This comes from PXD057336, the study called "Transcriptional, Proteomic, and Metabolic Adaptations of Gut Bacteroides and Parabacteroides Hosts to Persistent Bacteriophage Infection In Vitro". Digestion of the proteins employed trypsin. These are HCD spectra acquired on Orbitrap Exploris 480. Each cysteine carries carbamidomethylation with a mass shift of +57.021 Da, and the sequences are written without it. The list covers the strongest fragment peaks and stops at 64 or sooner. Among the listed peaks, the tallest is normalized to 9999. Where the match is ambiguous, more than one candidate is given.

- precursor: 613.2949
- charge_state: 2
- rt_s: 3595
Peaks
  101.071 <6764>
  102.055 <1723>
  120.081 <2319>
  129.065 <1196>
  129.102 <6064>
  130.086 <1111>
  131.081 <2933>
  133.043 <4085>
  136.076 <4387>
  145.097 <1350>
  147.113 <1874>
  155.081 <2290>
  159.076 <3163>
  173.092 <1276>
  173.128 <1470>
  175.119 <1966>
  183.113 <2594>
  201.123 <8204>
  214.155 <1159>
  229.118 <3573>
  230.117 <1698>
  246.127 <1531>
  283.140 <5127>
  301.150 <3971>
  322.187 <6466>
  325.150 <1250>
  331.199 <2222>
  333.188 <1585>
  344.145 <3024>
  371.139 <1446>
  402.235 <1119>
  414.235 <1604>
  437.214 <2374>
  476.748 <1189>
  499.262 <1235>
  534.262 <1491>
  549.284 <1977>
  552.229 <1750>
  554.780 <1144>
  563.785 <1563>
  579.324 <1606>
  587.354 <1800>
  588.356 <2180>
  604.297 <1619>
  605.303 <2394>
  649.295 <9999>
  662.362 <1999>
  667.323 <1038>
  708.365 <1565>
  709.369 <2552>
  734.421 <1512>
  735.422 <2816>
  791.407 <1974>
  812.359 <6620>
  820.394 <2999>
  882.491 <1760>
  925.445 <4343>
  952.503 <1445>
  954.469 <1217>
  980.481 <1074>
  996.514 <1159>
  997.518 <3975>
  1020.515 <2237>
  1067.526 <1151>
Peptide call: ATQIYPN[+0.9840]DFR, probability 0.98
Modifications: deamidation on N7; Molecular formula: C55H80N14O18; Monoisotopic mass: 1224.5775 Da; Error: -1.8 ppm; Explained intensity: 39%; Bond coverage: 7 of 9; Precursor neutral mass: 1224.575 Da
Assignments: {"imm. Q": 101.071, "imm. F": 120.081, "imm. Y": 136.076, "a2+": 145.097, "b2-H2O+": 155.081, "b2+": 173.092, "y1+": 175.119, "b3-H2O+": 283.140, "b3+": 301.150, "y2+": 322.187, "y5++": 325.150, "b4+": 414.235, "y3+": 437.214, "precursor-H2O++": 604.297, "y5+": 649.295, "y6+": 812.359, "y7+": 925.445}